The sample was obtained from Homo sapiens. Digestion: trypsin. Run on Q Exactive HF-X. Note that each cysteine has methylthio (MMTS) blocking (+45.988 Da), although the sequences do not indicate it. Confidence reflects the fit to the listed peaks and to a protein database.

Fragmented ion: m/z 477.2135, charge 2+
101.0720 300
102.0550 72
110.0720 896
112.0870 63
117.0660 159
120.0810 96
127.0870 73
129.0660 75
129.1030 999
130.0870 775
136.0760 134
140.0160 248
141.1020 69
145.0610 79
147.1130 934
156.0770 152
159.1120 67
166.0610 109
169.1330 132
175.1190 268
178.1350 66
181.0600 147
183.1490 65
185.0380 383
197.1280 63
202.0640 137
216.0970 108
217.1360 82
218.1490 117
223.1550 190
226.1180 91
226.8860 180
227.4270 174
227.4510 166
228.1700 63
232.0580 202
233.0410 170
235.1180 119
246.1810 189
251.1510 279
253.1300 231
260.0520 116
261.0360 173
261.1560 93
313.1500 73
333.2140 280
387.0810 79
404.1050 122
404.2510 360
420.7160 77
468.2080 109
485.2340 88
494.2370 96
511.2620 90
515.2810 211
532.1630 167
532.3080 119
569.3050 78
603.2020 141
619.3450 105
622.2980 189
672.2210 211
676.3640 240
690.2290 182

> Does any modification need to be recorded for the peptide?
None.

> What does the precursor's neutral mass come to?
952.412 Da, which is the difference m/z − 1.00728 multiplied by 2.

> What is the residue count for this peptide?
Length: 9 residues.

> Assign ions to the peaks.
147.1130 y1, 246.1810 y2, 333.2140 y3, 404.2510 y4, 532.3080 y5, 619.3450 y6, 676.3640 y7, 129.1030 y1-H2O, 130.0870 y1-NH3, 228.1700 y2-H2O, 515.2810 y5-NH3, 260.0520 b2-H2O, 261.0360 b2-NH3, 404.1050 b4-H2O, 532.1630 b5-H2O, 603.2020 b6-H2O, 690.2290 b7-H2O, 101.0720 a1, 468.2080 precursor-H2O(2+)

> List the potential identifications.
QCGSQASVK (99%)

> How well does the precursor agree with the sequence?
The calculated m/z comes out at 477.2126, for an error of +1.9 ppm.